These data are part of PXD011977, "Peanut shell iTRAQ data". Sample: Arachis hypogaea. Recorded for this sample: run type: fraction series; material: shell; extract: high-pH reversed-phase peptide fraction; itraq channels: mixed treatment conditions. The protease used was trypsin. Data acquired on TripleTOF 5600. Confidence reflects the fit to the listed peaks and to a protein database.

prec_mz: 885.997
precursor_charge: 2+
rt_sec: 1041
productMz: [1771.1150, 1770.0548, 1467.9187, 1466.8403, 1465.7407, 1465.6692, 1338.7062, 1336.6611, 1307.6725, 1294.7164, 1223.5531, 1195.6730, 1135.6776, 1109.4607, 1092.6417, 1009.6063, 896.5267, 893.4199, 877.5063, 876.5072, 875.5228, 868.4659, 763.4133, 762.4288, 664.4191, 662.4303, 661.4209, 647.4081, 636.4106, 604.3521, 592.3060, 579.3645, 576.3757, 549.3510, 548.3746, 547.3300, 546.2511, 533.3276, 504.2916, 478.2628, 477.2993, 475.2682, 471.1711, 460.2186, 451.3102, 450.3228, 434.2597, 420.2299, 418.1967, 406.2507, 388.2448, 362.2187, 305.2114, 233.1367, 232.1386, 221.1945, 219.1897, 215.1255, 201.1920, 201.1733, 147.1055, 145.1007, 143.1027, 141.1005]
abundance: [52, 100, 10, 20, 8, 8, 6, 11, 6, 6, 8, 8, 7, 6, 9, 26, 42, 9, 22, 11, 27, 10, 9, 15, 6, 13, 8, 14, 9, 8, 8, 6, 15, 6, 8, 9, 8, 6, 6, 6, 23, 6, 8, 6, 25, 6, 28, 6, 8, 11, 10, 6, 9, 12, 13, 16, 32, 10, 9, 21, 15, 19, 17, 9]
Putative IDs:
1. [iTRAQ8plex]-TAVADIPYGGAK[iTRAQ8plex]	99%
Monoisotopic mass: 1770.0137 Da | Intensity explained: 27% | Bonds covered: 7 of 11 | Source protein: Glutamate dehydrogenase (Ahy_B01g053515, A0A445ARZ8) | Measured neutral mass: 1769.979 Da
Assignments: 451.3102 is y1, 477.2993 is b2, 548.3746 is a3, 576.3757 is b3, 636.4106 is y4, 647.4081 is b4, 762.4288 is b5, 875.5228 is b6, 877.5063 is precursor-NH3(2+), 896.5267 is y6, 1009.6063 is y7, 1195.6730 is y9, 1294.7164 is y10